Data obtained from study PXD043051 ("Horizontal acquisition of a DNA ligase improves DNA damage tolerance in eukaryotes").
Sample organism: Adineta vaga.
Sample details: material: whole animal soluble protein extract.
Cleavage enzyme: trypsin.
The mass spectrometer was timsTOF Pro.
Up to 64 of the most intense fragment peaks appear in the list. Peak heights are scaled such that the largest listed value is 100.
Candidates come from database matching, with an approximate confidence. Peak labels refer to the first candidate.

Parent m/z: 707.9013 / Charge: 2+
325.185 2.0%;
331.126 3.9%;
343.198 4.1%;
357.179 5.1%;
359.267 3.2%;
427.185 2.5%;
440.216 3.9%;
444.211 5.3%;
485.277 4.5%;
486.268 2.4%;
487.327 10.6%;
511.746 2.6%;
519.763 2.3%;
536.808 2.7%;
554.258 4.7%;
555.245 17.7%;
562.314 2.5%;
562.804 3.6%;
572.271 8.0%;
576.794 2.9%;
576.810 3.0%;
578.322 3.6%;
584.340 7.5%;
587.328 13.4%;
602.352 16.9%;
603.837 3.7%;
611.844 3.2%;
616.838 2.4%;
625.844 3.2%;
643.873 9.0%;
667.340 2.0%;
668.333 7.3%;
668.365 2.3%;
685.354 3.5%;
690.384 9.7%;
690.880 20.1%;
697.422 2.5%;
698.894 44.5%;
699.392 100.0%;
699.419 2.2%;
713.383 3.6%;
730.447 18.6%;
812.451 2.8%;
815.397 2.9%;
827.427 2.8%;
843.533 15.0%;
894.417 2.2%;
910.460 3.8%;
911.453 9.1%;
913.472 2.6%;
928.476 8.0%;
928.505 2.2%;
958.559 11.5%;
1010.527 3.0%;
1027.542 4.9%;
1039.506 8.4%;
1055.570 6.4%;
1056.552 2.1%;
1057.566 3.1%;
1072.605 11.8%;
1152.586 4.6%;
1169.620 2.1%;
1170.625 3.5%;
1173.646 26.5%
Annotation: 359.267 = y3 +LVK | 487.327 = y4 +Q | 602.352 = y5 +D | 730.447 = y6 +K | 843.533 = y7 +L | 958.559 = y8 +D | 1072.605 = y9 +N | 536.808 = y9++ | 1173.646 = y10 +T | 587.328 = y10++ | 643.873 = y11++ +L | 343.198 = b3 +QLT | 572.271 = b5 +ND | 685.354 = b6 +L | 928.476 = b8 +KD | 1169.620 = b10 +QL | 584.340 = y5-H2O | 1055.570 = y9-NH3 | 578.322 = y10-H2O++ | 325.185 = b3-H2O | 440.216 = b4-NH3 | 554.258 = b5-H2O | 555.245 = b5-NH3 | 667.340 = b6-H2O | 668.333 = b6-NH3 | 910.460 = b8-H2O | 911.453 = b8-NH3 | 1039.506 = b9-NH3 | 519.763 = b9-H2O++ | 1152.586 = b10-NH3 | 576.794 = b10-NH3++ | 625.844 = b11-H2O++ | 698.894 = p-H2O++ | 699.392 = p-NH3++ | 331.126 = internal-TND | 357.179 = internal-DQL | 444.211 = internal-LTND | 485.277 = internal-LKDQ
Putative peptide: QLTNDLKDQLVK
Estimated probability: 0.99
Alternative assignments: none
Elemental formula: C61H107N17O21; Calculated monoisotopic mass: 1413.7827 Da; Error: +3.7 ppm; Bond coverage: 10 of 11; Protein: Ubiquitin thioesterase (XAT740_LOCUS40762, A0A815UBW2); Location: 119-130; Order not shown by the fragments: V11-K12